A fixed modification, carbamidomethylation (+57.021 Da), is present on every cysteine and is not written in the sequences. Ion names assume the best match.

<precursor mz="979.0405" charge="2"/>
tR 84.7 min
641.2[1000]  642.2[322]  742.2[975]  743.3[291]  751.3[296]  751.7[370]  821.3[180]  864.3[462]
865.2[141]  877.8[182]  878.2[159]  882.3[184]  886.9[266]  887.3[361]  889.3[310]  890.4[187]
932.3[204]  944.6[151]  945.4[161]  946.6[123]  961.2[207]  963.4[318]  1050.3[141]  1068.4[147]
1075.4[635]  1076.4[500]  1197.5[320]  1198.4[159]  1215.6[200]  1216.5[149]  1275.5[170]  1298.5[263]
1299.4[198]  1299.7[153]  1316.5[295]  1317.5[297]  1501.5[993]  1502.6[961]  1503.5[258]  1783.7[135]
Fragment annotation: 641.2 y5, 1501.5 y13, 742.2 y6, 1502.6 y13 isotope, 1075.4 y9, 1076.4 y9 isotope, 864.3 b9-18, 751.7 y13^2+, 887.3 y16^2+, 642.2 y5 isotope, 1197.5 b12-18, 963.4 b10-18, 889.3 y7, 1317.5 b13 isotope, 1316.5 b13, 743.3 y6 isotope, 1298.5 b13-18, 1215.6 b12, 1299.4 b13-18 isotope, 890.4 y7 isotope, 882.3 b9, 877.8 y16-18^2+, 821.3 y15-18^2+, 1275.5 y11, 1198.4 b12-18 isotope, 1216.5 b12 isotope, 1068.4 b11, 865.2 b9-18 isotope
ID: AILGTPETVVSFTPQQIR
Estimated probability: 0.90
Modified residues: none
Theoretical neutral mass: 1956.0680 Da
Error: -0.8 ppm
Explained intensity: 82%
Bonds covered: 7 of 17
Order not shown by the fragments: A1-I2, L3-T5, P6-E7, T8-V9, V10-S11, P14-R18

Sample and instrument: Sample: Rhizobium cf. leguminosarum. Sample details: material: whole cell lysate; treatment: sulfoquinovose. Protein cleavage by trypsin. Mass spectrometer: LTQ Orbitrap Elite. Fragmentation method: CID. Fragment m/z values are accurate only to about 0.5.